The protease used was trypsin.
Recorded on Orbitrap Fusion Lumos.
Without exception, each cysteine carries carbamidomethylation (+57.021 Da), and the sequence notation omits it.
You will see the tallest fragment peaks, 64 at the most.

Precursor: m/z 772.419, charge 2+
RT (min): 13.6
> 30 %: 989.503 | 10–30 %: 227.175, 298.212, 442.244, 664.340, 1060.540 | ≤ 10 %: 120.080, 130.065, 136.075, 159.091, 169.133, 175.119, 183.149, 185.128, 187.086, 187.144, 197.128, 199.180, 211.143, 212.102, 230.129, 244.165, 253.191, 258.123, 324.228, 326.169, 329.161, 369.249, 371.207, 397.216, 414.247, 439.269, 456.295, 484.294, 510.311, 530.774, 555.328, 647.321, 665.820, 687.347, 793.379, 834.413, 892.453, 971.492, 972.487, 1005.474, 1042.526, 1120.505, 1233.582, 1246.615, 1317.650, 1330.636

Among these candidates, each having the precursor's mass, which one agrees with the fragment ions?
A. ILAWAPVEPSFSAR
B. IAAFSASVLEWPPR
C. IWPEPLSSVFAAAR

It's A: ILAWAPVEPSFSAR.

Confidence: 0.99
Interpreted peaks: 120.080: immonium F | 159.091: immonium W | 169.133: int. PV-CO | 175.119: y1 | 185.128: int. LA | 197.128: int. PV | 199.180: a2 | 227.175: b2 | 230.129: int. AW-CO | 258.123: int. AW | 298.212: b3 | 326.169: int. PVE | 329.161: int. AWA | 371.207: int. LAW | 442.244: int. LAWA | 456.295: a4 | 484.294: b4 | 530.774: y10²⁺ | 555.328: b5 | 664.340: y6 | 793.379: y7 | 892.453: y8 | 971.492: y9-H2O | 989.503: y9 | 1042.526: y10-H2O | 1060.540: y10 | 1246.615: y11 | 1317.650: y12